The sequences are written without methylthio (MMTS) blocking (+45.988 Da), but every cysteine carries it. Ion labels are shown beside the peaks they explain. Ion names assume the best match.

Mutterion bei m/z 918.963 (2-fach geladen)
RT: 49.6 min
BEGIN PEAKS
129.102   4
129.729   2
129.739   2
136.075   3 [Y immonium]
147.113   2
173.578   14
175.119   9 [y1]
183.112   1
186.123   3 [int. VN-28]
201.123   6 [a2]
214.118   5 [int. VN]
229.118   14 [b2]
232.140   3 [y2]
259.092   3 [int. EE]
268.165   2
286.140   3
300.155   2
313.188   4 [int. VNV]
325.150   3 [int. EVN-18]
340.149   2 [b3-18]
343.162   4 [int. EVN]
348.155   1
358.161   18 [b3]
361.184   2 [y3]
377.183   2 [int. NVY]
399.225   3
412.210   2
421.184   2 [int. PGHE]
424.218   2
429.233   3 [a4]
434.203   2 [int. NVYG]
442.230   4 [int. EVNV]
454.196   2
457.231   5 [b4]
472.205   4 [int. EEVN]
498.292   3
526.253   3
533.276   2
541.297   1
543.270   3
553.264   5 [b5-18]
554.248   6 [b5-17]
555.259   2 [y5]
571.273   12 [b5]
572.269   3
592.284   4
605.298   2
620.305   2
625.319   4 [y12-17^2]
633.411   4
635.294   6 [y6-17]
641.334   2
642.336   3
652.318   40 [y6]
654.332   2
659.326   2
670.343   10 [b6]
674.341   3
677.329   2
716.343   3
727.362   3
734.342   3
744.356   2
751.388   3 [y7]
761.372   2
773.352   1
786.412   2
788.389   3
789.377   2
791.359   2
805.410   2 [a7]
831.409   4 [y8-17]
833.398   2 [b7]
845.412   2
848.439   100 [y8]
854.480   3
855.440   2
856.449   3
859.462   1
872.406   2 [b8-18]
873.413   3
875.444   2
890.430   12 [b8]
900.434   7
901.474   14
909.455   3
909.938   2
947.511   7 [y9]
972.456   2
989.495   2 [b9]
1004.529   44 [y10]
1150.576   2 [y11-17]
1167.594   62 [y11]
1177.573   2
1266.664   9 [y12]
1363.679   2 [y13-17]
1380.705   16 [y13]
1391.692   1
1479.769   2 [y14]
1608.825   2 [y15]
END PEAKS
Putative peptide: VEEVNVYGVPVPGHEGR (confidence 99%)
Mods: none; Chemical formula: C81H125N23O26; Calculated monoisotopic mass: 1835.9166 Da; Share of listed intensity explained: 75%; Bond coverage: 14 of 16; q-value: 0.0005; Protein: Long-chain fatty acid transport protein 2 (Slc27a2, O35488); Location: 507-523; Species: Mus musculus; Neutral mass: 1835.911 Da; Stretches of unproven order: V1-E2, G13-H14

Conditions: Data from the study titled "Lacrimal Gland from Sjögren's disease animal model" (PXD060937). Organism: Mus musculus. Sample details: material: lacrimal gland; strain: BALB/c; health: healthy control; time: 38 weeks of age; extract: urea lysate, S-Trap tryptic digest. The digest was prepared with trypsin. Fragmentation: HCD; instrument: Orbitrap Fusion ETD.